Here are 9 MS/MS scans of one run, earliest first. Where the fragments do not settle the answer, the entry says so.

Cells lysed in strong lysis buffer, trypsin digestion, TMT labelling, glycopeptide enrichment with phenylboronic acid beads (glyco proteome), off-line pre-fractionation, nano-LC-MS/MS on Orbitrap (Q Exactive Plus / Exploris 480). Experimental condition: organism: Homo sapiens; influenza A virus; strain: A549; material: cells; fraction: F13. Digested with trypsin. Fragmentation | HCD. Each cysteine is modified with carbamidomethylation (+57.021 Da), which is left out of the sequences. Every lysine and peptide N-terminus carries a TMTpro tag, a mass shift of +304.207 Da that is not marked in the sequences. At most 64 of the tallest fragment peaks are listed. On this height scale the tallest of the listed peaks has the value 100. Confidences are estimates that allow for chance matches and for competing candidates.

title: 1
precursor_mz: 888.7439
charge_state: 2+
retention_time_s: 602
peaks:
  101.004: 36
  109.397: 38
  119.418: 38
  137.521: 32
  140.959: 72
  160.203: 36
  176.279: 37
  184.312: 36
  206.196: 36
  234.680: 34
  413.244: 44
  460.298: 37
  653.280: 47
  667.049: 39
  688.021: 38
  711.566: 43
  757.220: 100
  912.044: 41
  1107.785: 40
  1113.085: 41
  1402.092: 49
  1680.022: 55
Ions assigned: -
Likeliest peptide: no peptide assigned
Measured neutral mass: 1775.473 Da

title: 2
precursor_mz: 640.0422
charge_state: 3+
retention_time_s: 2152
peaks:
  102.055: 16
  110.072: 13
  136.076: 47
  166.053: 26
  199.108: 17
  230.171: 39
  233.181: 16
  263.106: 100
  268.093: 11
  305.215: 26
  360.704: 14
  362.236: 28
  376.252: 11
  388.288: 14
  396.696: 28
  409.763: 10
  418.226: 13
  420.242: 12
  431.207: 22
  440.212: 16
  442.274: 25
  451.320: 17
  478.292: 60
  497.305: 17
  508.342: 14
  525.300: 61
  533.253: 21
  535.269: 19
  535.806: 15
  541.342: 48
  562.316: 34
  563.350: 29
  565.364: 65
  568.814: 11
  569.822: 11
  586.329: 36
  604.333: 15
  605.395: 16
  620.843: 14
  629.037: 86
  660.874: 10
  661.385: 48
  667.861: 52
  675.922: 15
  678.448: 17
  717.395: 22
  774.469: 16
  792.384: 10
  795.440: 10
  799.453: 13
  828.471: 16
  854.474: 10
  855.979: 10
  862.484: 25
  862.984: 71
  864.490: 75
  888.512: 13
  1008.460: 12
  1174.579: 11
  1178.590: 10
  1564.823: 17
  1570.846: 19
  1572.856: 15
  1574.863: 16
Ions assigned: -
Likeliest peptide: unassigned
Measured neutral mass: 1917.105 Da

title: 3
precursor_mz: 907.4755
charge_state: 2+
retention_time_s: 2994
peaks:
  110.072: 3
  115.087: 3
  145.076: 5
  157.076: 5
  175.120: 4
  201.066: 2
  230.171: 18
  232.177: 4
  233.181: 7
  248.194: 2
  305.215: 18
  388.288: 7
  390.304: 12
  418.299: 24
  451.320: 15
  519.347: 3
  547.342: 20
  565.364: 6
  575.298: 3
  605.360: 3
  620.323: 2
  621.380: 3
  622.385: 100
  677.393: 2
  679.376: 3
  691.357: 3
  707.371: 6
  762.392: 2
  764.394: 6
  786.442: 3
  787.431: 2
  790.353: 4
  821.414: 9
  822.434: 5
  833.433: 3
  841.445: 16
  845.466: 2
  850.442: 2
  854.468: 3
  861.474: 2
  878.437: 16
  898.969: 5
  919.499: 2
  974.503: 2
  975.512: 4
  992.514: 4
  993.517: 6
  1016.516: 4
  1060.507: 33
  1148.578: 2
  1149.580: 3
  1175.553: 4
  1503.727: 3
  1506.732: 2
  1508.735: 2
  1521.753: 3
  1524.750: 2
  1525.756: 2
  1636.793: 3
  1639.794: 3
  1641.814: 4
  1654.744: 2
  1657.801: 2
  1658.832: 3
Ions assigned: -
Likeliest peptide: unassigned
Measured neutral mass: 1812.936 Da

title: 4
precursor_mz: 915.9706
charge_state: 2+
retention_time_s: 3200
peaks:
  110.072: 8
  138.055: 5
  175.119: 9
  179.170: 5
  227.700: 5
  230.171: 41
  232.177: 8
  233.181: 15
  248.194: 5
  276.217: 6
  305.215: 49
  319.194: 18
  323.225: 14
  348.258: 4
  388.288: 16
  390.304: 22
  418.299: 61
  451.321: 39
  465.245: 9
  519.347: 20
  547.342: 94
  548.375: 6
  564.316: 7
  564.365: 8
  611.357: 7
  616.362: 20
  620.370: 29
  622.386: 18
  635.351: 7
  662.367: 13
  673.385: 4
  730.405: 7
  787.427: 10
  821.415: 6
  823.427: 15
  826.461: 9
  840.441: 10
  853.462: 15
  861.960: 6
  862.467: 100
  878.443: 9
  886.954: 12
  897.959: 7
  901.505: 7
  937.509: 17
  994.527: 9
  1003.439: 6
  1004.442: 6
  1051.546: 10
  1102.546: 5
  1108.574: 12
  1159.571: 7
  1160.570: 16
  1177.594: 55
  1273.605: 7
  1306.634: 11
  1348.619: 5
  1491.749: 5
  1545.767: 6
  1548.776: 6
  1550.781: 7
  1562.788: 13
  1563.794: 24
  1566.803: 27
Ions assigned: -
Likeliest peptide: unidentified
Measured neutral mass: 1829.927 Da

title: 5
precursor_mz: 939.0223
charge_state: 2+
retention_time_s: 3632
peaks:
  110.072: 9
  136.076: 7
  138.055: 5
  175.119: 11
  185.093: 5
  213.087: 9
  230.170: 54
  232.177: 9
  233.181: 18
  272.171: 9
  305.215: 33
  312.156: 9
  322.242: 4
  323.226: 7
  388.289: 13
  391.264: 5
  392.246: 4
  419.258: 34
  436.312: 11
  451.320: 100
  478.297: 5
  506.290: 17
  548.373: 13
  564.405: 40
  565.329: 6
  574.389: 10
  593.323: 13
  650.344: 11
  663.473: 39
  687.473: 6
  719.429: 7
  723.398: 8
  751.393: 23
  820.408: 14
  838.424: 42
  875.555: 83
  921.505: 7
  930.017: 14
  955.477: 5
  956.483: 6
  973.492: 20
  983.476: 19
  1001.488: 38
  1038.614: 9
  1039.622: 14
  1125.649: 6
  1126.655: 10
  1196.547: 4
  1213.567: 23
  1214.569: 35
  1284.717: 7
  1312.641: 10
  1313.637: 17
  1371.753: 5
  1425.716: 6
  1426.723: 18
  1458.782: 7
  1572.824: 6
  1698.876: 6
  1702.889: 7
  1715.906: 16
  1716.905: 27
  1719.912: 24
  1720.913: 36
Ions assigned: -
Likeliest peptide: no confident match
Measured neutral mass: 1876.030 Da

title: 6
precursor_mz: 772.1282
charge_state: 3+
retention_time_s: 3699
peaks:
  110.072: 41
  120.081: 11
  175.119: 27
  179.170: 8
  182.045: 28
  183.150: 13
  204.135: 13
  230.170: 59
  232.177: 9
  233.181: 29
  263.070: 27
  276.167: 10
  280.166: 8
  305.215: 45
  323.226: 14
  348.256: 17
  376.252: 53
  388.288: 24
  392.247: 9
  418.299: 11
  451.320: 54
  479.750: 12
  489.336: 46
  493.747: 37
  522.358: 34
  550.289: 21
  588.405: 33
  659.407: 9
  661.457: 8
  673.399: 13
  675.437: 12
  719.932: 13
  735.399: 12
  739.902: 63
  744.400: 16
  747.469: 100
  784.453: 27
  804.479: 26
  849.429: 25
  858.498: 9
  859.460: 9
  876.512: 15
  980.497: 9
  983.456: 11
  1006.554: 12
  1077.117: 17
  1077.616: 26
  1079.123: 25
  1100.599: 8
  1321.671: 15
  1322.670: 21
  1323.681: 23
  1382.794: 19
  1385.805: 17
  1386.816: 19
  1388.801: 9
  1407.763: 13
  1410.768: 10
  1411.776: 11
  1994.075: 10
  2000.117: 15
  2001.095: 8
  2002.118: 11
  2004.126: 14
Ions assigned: -
Likeliest peptide: no peptide assigned
Measured neutral mass: 2313.363 Da

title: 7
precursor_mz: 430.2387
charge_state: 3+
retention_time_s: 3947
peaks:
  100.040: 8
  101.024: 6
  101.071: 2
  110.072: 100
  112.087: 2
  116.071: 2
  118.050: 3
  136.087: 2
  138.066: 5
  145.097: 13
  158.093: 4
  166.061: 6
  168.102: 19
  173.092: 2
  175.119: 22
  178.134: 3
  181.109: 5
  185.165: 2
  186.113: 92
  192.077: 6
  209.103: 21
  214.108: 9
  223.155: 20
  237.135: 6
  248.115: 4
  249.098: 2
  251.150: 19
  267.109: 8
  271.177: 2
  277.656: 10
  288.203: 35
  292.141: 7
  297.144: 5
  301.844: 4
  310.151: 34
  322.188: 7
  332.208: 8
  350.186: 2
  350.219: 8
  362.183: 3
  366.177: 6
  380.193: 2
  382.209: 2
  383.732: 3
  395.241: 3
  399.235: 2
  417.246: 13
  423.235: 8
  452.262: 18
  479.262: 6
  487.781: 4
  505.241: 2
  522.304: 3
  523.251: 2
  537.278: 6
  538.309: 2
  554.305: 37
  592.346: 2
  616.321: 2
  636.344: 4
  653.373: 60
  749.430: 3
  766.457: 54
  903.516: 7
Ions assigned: -
Likeliest peptide: no confident match
Measured neutral mass: 1287.694 Da

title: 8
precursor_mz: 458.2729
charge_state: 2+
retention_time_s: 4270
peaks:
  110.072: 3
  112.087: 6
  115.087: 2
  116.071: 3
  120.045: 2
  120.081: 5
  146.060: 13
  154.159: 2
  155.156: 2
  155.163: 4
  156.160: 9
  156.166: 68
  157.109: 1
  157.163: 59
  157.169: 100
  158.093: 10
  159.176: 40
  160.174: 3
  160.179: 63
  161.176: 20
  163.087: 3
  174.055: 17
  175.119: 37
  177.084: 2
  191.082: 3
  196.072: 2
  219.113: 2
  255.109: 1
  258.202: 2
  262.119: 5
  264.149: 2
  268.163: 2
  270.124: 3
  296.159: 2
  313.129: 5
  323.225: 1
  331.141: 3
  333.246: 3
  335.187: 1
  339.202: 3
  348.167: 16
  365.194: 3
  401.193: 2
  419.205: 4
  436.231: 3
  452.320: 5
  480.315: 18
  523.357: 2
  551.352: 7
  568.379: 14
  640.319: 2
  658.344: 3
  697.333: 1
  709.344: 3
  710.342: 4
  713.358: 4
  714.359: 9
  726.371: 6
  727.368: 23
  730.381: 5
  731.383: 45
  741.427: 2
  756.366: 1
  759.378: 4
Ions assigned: -
Likeliest peptide: unidentified
Measured neutral mass: 914.531 Da

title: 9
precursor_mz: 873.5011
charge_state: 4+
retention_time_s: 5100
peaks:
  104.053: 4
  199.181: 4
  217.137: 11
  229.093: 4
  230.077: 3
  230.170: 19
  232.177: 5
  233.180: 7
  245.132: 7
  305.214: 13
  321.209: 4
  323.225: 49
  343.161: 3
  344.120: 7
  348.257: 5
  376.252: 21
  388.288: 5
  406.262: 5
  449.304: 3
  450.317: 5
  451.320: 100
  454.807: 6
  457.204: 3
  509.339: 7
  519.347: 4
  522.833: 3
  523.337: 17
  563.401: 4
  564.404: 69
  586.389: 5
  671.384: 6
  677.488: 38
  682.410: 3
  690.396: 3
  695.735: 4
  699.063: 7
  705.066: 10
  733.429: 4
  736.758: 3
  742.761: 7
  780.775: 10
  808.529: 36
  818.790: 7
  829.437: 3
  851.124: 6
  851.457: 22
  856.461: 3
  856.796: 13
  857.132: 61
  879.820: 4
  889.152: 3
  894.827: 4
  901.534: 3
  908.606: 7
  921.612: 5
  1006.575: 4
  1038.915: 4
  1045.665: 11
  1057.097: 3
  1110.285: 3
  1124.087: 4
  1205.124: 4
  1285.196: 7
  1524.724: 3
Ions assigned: -
Likeliest peptide: unassigned
Measured neutral mass: 3489.975 Da